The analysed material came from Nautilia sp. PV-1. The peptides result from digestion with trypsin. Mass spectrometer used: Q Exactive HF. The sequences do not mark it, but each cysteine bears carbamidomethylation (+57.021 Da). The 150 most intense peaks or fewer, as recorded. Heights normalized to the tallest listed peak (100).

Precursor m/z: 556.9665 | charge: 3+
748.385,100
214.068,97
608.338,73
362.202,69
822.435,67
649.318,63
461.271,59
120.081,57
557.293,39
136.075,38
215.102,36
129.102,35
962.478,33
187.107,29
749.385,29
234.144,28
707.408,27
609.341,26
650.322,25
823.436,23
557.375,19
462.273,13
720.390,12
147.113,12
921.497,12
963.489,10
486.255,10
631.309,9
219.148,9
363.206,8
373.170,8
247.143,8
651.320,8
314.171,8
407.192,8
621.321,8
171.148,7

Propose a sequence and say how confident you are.
KDELYVVDVFVGASK
Confidence: firm, 99%

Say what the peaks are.
120.08 [immonium F]; 129.10 [y1-H2O]; 136.08 [immonium Y]; 147.11 [y1]; 187.11 [int. VD-CO]; 215.10 [int. VD]; 219.15 [int. VF-CO]; 234.14 [y2]; 247.14 [int. VF]; 314.17 [int. VVD]; 362.20 [y4]; 363.21 [y4 iso1]; 373.17 [b3]; 461.27 [y5]; 462.27 [y5 iso1]; 486.26 [b4]; 608.34 [y6]; 609.34 [y6 iso1]; 621.32 [a5]; 631.31 [b5-H2O]; 649.32 [b5]; 650.32 [b5 iso1]; 651.32 [b5 iso2]; 707.41 [y7]; 720.39 [a6]; 748.39 [b6]; 749.39 [b6 iso1]; 822.44 [y8]; 823.44 [y8 iso1]; 921.50 [y9]; 962.48 [b8]; 963.49 [b8 iso1]

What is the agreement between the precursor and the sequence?
Theoretical m/z = 556.9663, thus error = +0.4 ppm.